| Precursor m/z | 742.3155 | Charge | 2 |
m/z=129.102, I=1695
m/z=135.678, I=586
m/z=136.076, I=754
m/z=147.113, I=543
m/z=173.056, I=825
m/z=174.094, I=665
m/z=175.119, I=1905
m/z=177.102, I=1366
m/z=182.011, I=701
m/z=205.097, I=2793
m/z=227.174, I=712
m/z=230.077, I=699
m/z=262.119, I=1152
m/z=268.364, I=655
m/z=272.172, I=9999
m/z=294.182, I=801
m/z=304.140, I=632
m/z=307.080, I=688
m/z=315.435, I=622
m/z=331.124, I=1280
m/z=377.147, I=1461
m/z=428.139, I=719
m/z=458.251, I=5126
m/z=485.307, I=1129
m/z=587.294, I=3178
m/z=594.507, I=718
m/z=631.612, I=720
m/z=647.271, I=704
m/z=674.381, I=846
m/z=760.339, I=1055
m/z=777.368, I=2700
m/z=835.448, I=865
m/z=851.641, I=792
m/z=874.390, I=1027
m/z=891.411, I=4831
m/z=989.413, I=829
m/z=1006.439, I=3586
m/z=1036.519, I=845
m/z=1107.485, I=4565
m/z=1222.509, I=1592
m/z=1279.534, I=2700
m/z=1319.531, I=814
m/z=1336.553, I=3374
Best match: FGGDTDNW(kyn)EWPR 90%
Elemental formula: C66H86N18O22
Precursor error: +0.0 ppm
Protein match: Dipeptidyl-peptidase (Fjoh_0416, A5FMW8)
Residues: 205-216
Protein's organism: Flavobacterium johnsoniae
Observed mass: 1482.616 Da
Fragment ions: y2 (272.172); y3 (458.251); y6 (891.411); y8 (1107.485); y7 (1006.439); y11 (1336.553); y4 (587.294); b2 (205.097); y5 (777.368); y10 (1279.534); y1 (175.119); y9 (1222.509); b4 (377.147); a2 (177.102); int. TDN (331.124); b3 (262.119); y5-NH3 (760.339); y6-NH3 (874.390); y7-NH3 (989.413); int. GD (173.056); y11-NH3 (1319.531); int. DN (230.077)

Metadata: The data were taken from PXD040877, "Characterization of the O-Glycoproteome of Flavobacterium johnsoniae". The sample under study is from Flavobacterium johnsoniae UW101. The sample: strain: UW101; extract: SDS-PAGE gel bands, trypsin digest. The proteins underwent trypsin digestion. Acquisition instrument: Orbitrap Fusion Lumos.